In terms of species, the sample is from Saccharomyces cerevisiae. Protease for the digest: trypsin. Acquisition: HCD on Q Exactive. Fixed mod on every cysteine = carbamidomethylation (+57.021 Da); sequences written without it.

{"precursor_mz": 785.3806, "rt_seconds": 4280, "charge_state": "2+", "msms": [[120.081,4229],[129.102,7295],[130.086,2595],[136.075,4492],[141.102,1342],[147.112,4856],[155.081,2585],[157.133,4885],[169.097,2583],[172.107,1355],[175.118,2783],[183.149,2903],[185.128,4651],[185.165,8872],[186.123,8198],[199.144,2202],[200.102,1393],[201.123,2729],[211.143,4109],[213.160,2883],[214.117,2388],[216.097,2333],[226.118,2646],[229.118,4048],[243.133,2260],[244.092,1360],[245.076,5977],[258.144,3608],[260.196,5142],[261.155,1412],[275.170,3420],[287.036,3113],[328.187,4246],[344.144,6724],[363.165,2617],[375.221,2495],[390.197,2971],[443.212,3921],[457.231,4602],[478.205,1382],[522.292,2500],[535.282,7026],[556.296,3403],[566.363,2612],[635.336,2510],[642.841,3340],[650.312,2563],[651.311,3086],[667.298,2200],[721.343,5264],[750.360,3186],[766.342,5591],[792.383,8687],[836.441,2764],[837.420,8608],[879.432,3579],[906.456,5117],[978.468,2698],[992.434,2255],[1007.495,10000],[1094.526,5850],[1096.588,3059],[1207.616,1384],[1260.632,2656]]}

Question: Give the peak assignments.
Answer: {"y1": 175.118, "y6": 766.342, "y7": 879.432, "y8": 1007.495, "y9": 1094.526, "y10": 1207.616, "y12^2": 721.343, "b2": 200.102, "b3": 363.165, "a2": 172.107, "imm F": 120.081, "imm Y": 136.075}

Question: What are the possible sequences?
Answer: QAYLSQLNSEFNR
Estimated probability: 90%
Also possible: n/a

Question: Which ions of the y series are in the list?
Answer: y1, y6, y7, y8, y9, y10 and y12.

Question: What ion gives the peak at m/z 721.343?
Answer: mz=721.343; ion=y12^2; description=the last 12 residues (AYLSQLNSEFNR), charge 2+

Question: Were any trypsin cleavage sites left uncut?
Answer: No missed sites.